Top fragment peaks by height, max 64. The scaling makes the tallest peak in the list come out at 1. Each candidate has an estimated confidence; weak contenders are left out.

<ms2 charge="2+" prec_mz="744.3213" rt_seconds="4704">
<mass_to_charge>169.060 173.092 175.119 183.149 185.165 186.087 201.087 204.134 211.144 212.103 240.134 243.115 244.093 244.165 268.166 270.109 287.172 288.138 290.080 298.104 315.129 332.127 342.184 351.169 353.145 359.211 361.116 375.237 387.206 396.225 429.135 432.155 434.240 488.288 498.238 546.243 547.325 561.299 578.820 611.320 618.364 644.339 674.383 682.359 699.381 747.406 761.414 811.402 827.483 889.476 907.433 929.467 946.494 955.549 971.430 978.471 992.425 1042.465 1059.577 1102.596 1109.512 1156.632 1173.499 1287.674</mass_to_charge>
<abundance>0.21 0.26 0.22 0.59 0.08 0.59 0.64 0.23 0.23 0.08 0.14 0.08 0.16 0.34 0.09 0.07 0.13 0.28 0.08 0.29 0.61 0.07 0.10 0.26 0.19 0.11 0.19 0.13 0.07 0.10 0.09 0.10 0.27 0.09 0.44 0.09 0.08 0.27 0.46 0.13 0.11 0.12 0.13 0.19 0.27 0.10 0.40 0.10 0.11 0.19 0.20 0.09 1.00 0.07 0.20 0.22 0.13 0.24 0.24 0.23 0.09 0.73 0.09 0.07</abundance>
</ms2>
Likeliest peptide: ANEMAC[+57.0215]EAIFM[+15.9949]GK
Match confidence: high
Chemical formula: C61H98N16O21S3; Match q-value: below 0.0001; Protein: Uridylate kinase (pyrH, Q5LSV4); Species: Ruegeria pomeroyi; Order not shown by the fragments: A1-N2, G12-K13
Fragment assignments:
b3+	315.129
b2+	186.087
y4+	498.238
b3-NH3+	298.104
y4-CH4SO+	434.240
y3+	351.169
y9+	1042.465
y2+	204.134
y9-CH4SO+	978.471
b2-NH3+	169.060
y8+	971.430
y8-CH4SO+	907.433
y6+	682.359
AC[+57.0215]E internal	361.116
y5+	611.320
y3-CH4SO+	287.172
y6-CH4SO+	618.364
y7+	811.402
y7-CH4SO+	747.406
AC[+57.0215]EA internal	432.155
y10-CH4SO+	1109.512
y10+	1173.499
y5-CH4SO+	547.325
Apparently also in the isolation window: AEMPIGQSIGETVR [z=2] - y1+ 175.119, b2+ 201.087, b3+ 332.127, y3+ 375.237, y5+ 561.299, y6+ 674.383, y7+ 761.414, y8+ 889.476, y9+ 946.494, y10+ 1059.577, y11+ 1156.632, y12+ 1287.674

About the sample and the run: Species listed for the study: Alteromonas macleodii and Ruegeria pomeroyi DSS-3. Sample details: strain: DSS-3; material: cells; medium: glucose + acetate. For digestion, trypsin was used. Spectra were acquired on Orbitrap Fusion.